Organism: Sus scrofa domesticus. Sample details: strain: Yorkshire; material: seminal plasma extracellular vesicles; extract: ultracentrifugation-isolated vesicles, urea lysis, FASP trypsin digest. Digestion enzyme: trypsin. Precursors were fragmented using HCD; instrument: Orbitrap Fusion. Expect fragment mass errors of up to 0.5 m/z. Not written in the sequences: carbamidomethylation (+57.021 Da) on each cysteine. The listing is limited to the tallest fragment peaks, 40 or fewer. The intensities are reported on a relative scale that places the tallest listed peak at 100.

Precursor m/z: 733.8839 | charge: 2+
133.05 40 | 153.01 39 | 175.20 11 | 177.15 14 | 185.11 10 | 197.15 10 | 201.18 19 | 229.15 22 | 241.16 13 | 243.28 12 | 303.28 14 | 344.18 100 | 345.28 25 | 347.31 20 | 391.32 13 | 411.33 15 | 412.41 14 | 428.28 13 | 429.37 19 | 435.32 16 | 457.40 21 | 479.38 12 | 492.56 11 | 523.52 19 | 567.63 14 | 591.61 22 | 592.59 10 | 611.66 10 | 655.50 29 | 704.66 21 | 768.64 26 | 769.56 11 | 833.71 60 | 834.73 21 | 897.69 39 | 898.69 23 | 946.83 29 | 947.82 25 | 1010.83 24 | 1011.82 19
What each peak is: 175.20 y1, 492.56 y4, 655.50 y5, 768.64 y6, 897.69 y7, 1010.83 y8, 229.15 b2, 344.18 b3, 457.40 b4, 201.18 a2, 429.37 a4, 769.56 y6 iso1, 898.69 y7 iso1, 1011.82 y8 iso1
Matches: {"IDDLLELYM[Oxidation]GIR": "high"}
Modified residues: oxidation on M9
Theoretical neutral mass: 1465.7487 Da
Backbone bonds with an ion: 8 of 11
Protein's organism: Sus scrofa
Residues whose order the peaks leave open: I1-D2, M9-I11